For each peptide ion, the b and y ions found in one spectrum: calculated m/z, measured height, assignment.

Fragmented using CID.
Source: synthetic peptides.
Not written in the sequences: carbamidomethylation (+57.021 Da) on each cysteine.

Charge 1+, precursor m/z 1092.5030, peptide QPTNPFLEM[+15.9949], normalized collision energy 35
327.17 ... 1 b3, 408.18 ... 3 y3
441.21 ... 5 b4, 538.26 ... 2 b5
555.25 ... 4 y4, 652.30 ... 100 y5
685.33 ... 6 b6, 766.34 ... 18 y6
798.41 ... 25 b7, 867.39 ... 8 y7
927.46 ... 40 b8, 964.44 ... 6 y8

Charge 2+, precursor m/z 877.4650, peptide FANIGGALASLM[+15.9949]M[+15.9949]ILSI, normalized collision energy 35
332.22 ... 14 y3, 333.16 ... 6 b3
445.30 ... 1 y4, 446.24 ... 16 b4
503.26 ... 10 b5, 560.28 ... 10 b6
592.34 ... 16 y5, 631.32 ... 27 b7
739.37 ... 31 y6, 744.40 ... 40 b8
815.44 ... 100 b9, 852.46 ... 24 y7
902.47 ... 11 b10, 939.49 ... 78 y8
1010.53 ... 34 y9, 1015.56 ... 34 b11
1123.61 ... 20 y10, 1162.59 ... 15 b12
1194.65 ... 3 y11, 1251.67 ... 8 y12
1308.69 ... 14 y13, 1309.63 ... 25 b13
1421.77 ... 1 y14, 1422.71 ... 32 b14
1535.80 ... 10 b15, 1535.82 ... 10 y15
1606.85 ... 1 y16

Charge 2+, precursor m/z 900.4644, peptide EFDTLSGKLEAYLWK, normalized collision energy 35
277.12 ... 1 b2, 333.19 ... 25 y2
392.15 ... 3 b3, 446.28 ... 14 y3
493.19 ... 7 b4, 496.26 ... 1 b9++
554.31 ... 2 y9++, 596.30 ... 3 b11++
597.83 ... 10 y10++, 606.28 ... 10 b5
609.34 ... 16 y4, 654.37 ... 8 y11++
677.83 ... 4 b12++, 680.38 ... 35 y5
693.31 ... 5 b6, 704.90 ... 66 y12++
734.37 ... 6 b13++, 750.33 ... 6 b7
762.41 ... 42 y13++, 809.42 ... 27 y6
827.41 ... 47 b14++, 835.94 ... 40 y14++
878.43 ... 29 b8, 922.50 ... 41 y7
991.51 ... 14 b9, 1050.60 ... 15 y8
1107.62 ... 52 y9, 1120.55 ... 19 b10
1191.59 ... 15 b11, 1194.65 ... 100 y10
1307.74 ... 18 y11, 1354.65 ... 18 b12
1408.78 ... 8 y12, 1467.74 ... 40 b13
1523.81 ... 4 y13, 1653.82 ... 11 b14
1670.88 ... 1 y14

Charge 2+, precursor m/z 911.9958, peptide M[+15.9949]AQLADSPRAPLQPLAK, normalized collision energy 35
331.23 ... 1 y3, 347.14 ... 6 b3
419.26 ... 1 y8++, 428.29 ... 24 y4
460.22 ... 4 b4, 497.31 ... 1 y9++
529.26 ... 1 b10++, 531.26 ... 4 b5
545.84 ... 2 y10++, 556.35 ... 1 y5
577.78 ... 1 b11++, 589.36 ... 9 y11++
634.33 ... 1 b12++, 646.29 ... 8 b6
669.43 ... 3 y6, 682.39 ... 3 y13++
698.36 ... 8 b13++, 733.32 ... 3 b7
738.93 ... 1 y14++, 766.48 ... 6 y7
803.42 ... 19 b15++, 830.37 ... 5 b8
837.52 ... 100 y8, 838.48 ... 11 y16++
838.94 ... 11 b16++, 986.47 ... 4 b9
993.62 ... 3 y9, 1057.51 ... 6 b10
1090.67 ... 11 y10, 1154.56 ... 1 b11
1177.71 ... 37 y11, 1267.65 ... 5 b12
1292.73 ... 7 y12, 1363.77 ... 5 y13
1395.70 ... 32 b13, 1476.85 ... 2 y14
1492.76 ... 1 b14, 1604.91 ... 1 y15
1605.84 ... 2 b15, 1675.95 ... 1 y16
1676.88 ... 1 b16

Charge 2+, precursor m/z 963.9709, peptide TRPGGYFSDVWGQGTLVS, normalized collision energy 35
318.20 ... 1 y3, 355.21 ... 1 b3
412.23 ... 1 b4, 419.25 ... 1 y4
469.25 ... 1 b5, 476.27 ... 1 y5
491.22 ... 1 b9++, 604.33 ... 1 y6
632.32 ... 2 b6, 661.35 ... 5 y7
662.31 ... 1 b12++, 726.34 ... 3 b13++
754.85 ... 2 b14++, 779.38 ... 3 b7
805.37 ... 13 b15++, 847.43 ... 14 y8
861.92 ... 48 b16++, 866.42 ... 2 b8
911.45 ... 100 b17++, 946.50 ... 10 y9
981.44 ... 5 b9, 1061.53 ... 1 y10
1080.51 ... 15 b10, 1148.56 ... 1 y11
1266.59 ... 17 b11, 1295.63 ... 1 y12
1323.61 ... 3 b12, 1451.67 ... 9 b13
1458.69 ... 1 y13, 1508.69 ... 2 b14
1515.71 ... 1 y14, 1572.73 ... 1 y15
1609.74 ... 2 b15, 1669.79 ... 7 y16
1722.82 ... 1 b16

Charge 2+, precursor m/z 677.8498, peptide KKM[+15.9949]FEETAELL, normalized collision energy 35
245.19 ... 4 y2, 257.20 ... 1 b2
374.23 ... 1 y3, 404.23 ... 1 b3
405.20 ... 1 b6++, 445.27 ... 5 y4
455.72 ... 1 b7++, 491.24 ... 4 b8++
546.31 ... 27 y5, 551.30 ... 2 b4
555.76 ... 17 b9++, 612.30 ... 100 b10++
680.34 ... 1 b5, 804.40 ... 1 y7
809.39 ... 4 b6, 910.43 ... 2 b7
951.47 ... 1 y8, 981.47 ... 7 b8
1098.50 ... 2 y9, 1110.51 ... 8 b9
1223.60 ... 2 b10, 1226.60 ... 4 y10

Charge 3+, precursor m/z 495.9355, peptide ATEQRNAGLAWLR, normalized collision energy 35
173.09 ... 6 b2, 175.12 ... 3 y1
237.64 ... 2 y3++, 273.16 ... 9 y4++
288.20 ... 11 y2, 293.65 ... 2 b5++
302.13 ... 1 b3, 329.71 ... 6 y5++
350.67 ... 5 b6++, 358.22 ... 4 y6++
386.19 ... 29 b7++, 393.73 ... 2 y7++
414.70 ... 12 b8++, 430.19 ... 3 b4
450.76 ... 3 y8++, 471.24 ... 75 b9++
474.28 ... 68 y3, 506.76 ... 15 b10++
528.81 ... 5 y9++, 545.32 ... 100 y4
586.29 ... 5 b5, 592.84 ... 29 y10++
599.80 ... 5 b11++, 656.34 ... 5 b12++
657.36 ... 84 y11++, 658.40 ... 32 y5
700.34 ... 4 b6, 707.88 ... 3 y12++
715.42 ... 38 y6, 771.37 ... 3 b7
786.46 ... 3 y7, 828.40 ... 9 b8
900.51 ... 1 y8, 941.48 ... 4 b9
1012.52 ... 2 b10, 1184.66 ... 1 y10
1198.60 ... 1 b11

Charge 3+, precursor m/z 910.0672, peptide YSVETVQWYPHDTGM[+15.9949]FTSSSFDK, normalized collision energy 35
262.14 ... 1 y2, 350.17 ... 2 b3
386.18 ... 1 y7++, 409.21 ... 2 y3
479.21 ... 2 b4, 496.24 ... 2 y4
533.23 ... 3 y9++, 580.26 ... 4 b5
583.27 ... 3 y5, 612.27 ... 7 y11++
670.30 ... 5 y6, 679.33 ... 11 b6
738.31 ... 40 y13++, 753.34 ... 6 b12++
771.35 ... 14 y7, 786.84 ... 100 y14++
807.39 ... 10 b7, 832.37 ... 11 b14++
868.37 ... 68 y15++, 918.42 ... 6 y8
961.41 ... 73 y16++, 979.42 ... 3 b16++
993.47 ... 13 b8, 1025.44 ... 55 y17++
1065.46 ... 10 y9, 1073.46 ... 8 b18++
1074.97 ... 58 y18++, 1116.98 ... 8 b19++
1122.48 ... 6 y10, 1125.49 ... 53 y19++
1156.53 ... 12 b9, 1160.50 ... 9 b20++
1190.02 ... 73 y20++, 1223.52 ... 5 y11
1239.55 ... 41 y21++, 1253.58 ... 2 b10
1283.07 ... 12 y22++, 1291.54 ... 6 b22++
1338.55 ... 3 y12, 1390.64 ... 2 b11
1475.61 ... 2 y13, 1505.67 ... 1 b12
1572.66 ... 8 y14, 1606.72 ... 1 b13
1735.73 ... 2 y15, 1810.77 ... 1 b15
1957.84 ... 1 b16

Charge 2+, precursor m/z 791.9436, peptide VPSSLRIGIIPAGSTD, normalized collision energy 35
235.09 ... 1 y2, 284.16 ... 1 b3
322.12 ... 1 y3, 371.19 ... 1 b4
379.15 ... 1 y4, 405.75 ... 1 b8++
450.18 ... 1 y5, 462.29 ... 1 b9++
484.28 ... 1 b5, 518.83 ... 1 b10++
547.24 ... 70 y6, 550.31 ... 1 y11++
567.36 ... 1 b11++, 602.87 ... 2 b12++
606.85 ... 1 y12++, 631.39 ... 2 b13++
640.38 ... 5 b6, 650.37 ... 1 y13++
660.32 ... 17 y7, 674.90 ... 6 b14++
693.88 ... 2 y14++, 725.42 ... 13 b15++
742.41 ... 11 y15++, 753.46 ... 6 b7
773.40 ... 5 y8, 810.48 ... 2 b8
830.43 ... 2 y9, 923.57 ... 18 b9
943.51 ... 3 y10, 1036.65 ... 100 b10
1099.61 ... 4 y11, 1133.70 ... 1 b11
1204.74 ... 4 b12, 1212.69 ... 2 y12
1261.76 ... 2 b13, 1299.73 ... 1 y13
1348.79 ... 1 b14, 1386.76 ... 2 y14
1483.81 ... 1 y15

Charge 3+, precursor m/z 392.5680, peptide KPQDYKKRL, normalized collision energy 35
132.10 ... 1 y1, 144.61 ... 1 y2++
208.65 ... 1 y3++, 226.15 ... 2 b2
235.12 ... 1 b4++, 272.70 ... 1 y4++
288.20 ... 1 y2, 354.21 ... 100 b3
354.23 ... 100 y5++, 380.70 ... 10 b6++
411.75 ... 1 y6++, 416.30 ... 6 y3
444.75 ... 1 b7++, 469.24 ... 34 b4
475.77 ... 1 y7++, 522.80 ... 4 b8++
524.30 ... 55 y8++, 544.39 ... 1 y4
632.30 ... 1 b5, 707.46 ... 1 y5
760.40 ... 1 b6, 822.48 ... 1 y6

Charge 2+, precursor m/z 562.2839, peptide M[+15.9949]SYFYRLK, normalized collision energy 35
235.07 ... 47 b2, 260.20 ... 7 y2
290.18 ... 3 y4++, 363.72 ... 4 y5++
398.14 ... 49 b3, 416.30 ... 33 y3
432.69 ... 11 b6++, 445.25 ... 32 y6++
488.77 ... 13 y7++, 489.23 ... 20 b7++
545.21 ... 42 b4, 579.36 ... 53 y4
708.27 ... 15 b5, 726.43 ... 100 y5
864.37 ... 29 b6, 889.49 ... 64 y6
976.53 ... 61 y7, 977.45 ... 62 b7